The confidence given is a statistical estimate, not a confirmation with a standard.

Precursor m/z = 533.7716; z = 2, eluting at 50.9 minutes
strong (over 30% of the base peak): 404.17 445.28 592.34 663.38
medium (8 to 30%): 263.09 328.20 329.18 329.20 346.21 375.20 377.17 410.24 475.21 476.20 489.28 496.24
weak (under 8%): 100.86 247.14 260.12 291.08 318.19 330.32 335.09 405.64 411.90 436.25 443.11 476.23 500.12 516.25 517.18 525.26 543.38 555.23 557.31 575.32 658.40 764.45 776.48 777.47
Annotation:
346.21,y3
445.28,y4
592.34,y5
663.38,y6
291.08,b2
404.17,b3
329.18,y3-NH3
575.32,y5-NH3
263.09,a2
525.26,p-NH3^2
375.20,int. FVQ
Shortlist:
1. C[Pyro-carbamidomethyl]FLAFVQAK (75%)

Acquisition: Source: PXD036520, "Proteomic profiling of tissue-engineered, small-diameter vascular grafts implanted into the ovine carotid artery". The sample material stems from Ovis aries. Proteins were subjected to digestion with trypsin. Acquisition was done on timsTOF Pro.